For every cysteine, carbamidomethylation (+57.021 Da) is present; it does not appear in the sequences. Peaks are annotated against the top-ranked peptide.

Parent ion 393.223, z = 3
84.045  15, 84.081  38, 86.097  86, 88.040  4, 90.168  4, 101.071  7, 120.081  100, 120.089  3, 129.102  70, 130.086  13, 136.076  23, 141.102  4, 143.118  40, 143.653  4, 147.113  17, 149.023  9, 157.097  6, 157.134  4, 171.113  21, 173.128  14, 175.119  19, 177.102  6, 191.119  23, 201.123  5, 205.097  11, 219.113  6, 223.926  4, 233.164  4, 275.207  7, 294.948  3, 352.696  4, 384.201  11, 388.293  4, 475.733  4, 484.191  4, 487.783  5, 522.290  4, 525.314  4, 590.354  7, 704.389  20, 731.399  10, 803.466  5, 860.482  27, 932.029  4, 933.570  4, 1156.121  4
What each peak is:
y1 +K: 147.113
y2 +K: 275.207
y3 +I: 388.293
y5 +DS: 590.354
y6 +N: 704.389
y6++: 352.696
y7 +V: 803.466
y8 +G: 860.482
b2 +VA: 171.113
y1-H2O: 129.102
y1-NH3: 130.086
a2: 143.118
int GV: 157.097
int SI-CO: 173.128
int FG-CO: 177.102
int AF-CO: 191.119
int SI: 201.123
int FG: 205.097
int AF: 219.113
immonium K-NH3: 84.081
immonium L/I: 86.097
immonium D: 88.040
immonium F: 120.081
Peptide matches:
1. VAFGVNDSIKK | very high
Chemical formula: C53H88N14O16 | Calculated mass: 1176.6503 Da | Intensity explained: 77% | Bond coverage: 8 of 10 | Measured neutral mass: 1176.647 Da | Stretches of unproven order: V1-A2, D7-S8

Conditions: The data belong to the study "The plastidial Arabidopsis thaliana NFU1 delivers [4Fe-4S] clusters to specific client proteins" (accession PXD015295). Source species: Arabidopsis thaliana. The sample: material: seedlings; time: 14 days; extract: anti-GFP co-immunoprecipitate. Protein cleavage by trypsin. Instrument = Q Exactive. Charge deconvolution was applied to those fragments whose charge was readable.